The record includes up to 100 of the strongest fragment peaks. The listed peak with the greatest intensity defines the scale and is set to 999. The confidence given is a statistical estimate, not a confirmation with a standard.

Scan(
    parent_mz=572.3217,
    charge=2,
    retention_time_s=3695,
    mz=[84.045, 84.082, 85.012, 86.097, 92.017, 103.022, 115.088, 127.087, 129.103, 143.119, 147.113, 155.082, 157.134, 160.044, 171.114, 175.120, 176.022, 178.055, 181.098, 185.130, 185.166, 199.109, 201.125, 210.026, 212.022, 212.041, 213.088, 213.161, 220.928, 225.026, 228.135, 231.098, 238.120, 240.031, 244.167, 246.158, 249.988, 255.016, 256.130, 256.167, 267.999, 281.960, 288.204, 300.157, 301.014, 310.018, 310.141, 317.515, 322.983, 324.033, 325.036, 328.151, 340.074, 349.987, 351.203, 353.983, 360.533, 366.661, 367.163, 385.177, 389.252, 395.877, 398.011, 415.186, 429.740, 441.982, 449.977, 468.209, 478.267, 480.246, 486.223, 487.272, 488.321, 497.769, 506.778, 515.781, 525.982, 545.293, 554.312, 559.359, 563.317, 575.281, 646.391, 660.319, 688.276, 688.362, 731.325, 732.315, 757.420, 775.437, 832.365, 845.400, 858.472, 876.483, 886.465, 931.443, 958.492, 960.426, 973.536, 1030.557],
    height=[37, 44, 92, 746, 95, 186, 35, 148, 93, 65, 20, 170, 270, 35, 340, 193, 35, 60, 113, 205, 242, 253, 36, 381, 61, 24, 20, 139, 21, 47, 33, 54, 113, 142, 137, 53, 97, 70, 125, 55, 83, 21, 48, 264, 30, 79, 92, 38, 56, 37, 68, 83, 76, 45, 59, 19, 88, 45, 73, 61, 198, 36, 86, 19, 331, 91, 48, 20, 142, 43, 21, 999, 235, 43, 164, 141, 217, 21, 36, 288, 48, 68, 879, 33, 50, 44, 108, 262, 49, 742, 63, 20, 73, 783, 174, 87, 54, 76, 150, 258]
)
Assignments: imm(E-H2O) (84.045), imm(L/I) (86.097), internal GP-CO (127.087), a2+ (143.119), internal GP (155.082), b2+ (171.114), y1+ (175.120), internal PT-H2O (181.098), internal PT (199.109), internal VT (201.125), internal TE-H2O (213.088), internal TE (231.098), internal GPT-H2O (238.120), internal GPT (256.130), y2+ (288.204), internal PTE-H2O (310.141), internal PTE (328.151), b4-H2O+ (351.203), internal GPTE (385.177), y3+ (389.252), internal PTES (415.186), y8-H2O++ (429.740), y9-H2O++ (478.267), b5-H2O+ (480.246), internal PTESA (486.223), y9++ (487.272), y4+ (488.321), y10-H2O++ (506.778), y10++ (515.781), y5+ (559.359), parent-H2O++ (563.317), y6+ (646.391), y7-H2O+ (757.420), y7+ (775.437), y8-H2O+ (858.472), y8+ (876.483), y9+ (973.536), y10+ (1030.557)
Top candidate: LGPTESAVTLR, probability 99%
Modifications: none
Molecular formula: C49H86N14O17
Explained intensity: 61%
Backbone bonds with an ion: 10 of 10
Observed mass: 1142.629 Da

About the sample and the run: Cleavage enzyme: trypsin. Note that the instrument was Q Exactive.